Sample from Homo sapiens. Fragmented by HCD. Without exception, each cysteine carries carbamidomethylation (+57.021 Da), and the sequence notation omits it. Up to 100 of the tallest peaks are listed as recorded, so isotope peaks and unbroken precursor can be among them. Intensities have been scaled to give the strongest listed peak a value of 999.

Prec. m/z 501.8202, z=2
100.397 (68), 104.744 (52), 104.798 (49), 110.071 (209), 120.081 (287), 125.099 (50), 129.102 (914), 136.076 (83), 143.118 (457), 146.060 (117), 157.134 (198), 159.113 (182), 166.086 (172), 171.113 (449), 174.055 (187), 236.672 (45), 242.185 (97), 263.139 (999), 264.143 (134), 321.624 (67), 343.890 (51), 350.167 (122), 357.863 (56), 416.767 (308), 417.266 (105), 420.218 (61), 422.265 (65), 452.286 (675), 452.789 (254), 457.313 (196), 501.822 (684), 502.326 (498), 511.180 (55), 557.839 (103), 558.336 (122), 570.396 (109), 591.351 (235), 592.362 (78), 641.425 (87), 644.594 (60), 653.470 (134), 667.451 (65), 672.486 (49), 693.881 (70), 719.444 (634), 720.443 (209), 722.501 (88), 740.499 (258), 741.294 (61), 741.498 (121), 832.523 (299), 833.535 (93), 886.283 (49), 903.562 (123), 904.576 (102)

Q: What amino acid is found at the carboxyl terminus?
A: F (phenylalanine).

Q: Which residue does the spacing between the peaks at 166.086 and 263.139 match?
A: The spacing of 97.053 matches proline (P), whose residue mass is 97.053.

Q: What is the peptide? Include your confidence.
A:
1) VAIKKISPF	99%

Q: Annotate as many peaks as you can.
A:
y2 263.139
precursor^2 501.822
y8^2 452.286
y6 719.444
precursor^2 M+1 502.326
a2 143.118
b2 171.113
y7^2 416.767
y7 832.523
immonium F 120.081
b7 740.499
y8^2 M+1 452.789
y5 591.351
y6 M+1 720.443
internal KKIS 457.313
y1 166.086
b6 653.470
y2 M+1 264.143
y8 903.562
y3 350.167
b7 M+1 741.498
y7^2 M+1 417.266
internal IK 242.185
b7-H2O 722.501

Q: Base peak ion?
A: m/z 263.139: y2, the last 2 residues (PF), charge 1+.